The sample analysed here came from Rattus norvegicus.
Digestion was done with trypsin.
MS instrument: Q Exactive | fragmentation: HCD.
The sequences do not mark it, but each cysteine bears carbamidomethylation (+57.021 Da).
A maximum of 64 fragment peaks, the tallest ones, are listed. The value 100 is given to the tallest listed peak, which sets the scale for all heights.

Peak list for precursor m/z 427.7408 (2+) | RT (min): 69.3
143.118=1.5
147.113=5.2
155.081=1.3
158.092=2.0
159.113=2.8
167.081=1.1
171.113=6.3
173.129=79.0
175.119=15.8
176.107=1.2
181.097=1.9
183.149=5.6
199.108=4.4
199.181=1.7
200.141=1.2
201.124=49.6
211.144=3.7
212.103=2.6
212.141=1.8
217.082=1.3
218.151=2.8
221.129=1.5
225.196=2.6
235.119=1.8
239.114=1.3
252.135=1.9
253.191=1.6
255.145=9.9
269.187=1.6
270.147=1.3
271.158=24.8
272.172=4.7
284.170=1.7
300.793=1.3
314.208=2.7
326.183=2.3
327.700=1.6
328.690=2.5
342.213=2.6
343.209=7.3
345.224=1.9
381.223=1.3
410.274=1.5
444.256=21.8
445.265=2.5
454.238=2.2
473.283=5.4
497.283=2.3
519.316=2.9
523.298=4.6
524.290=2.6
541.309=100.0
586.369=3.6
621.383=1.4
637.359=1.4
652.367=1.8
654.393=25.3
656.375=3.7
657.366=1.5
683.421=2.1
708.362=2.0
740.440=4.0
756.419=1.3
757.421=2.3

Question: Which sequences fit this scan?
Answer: PTHSTIAK (confidence 98%)

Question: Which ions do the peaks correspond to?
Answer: 147.113 is y1, 218.151 is y2, 519.316 is y5, 656.375 is y6, 328.690 is y6²⁺, 757.421 is y7, 199.108 is b2, 212.103 is b4²⁺, 708.362 is b7, 200.141 is y2-H2O, 201.124 is y2-NH3, 314.208 is y3-NH3, 181.097 is b2-H2O, 171.113 is a2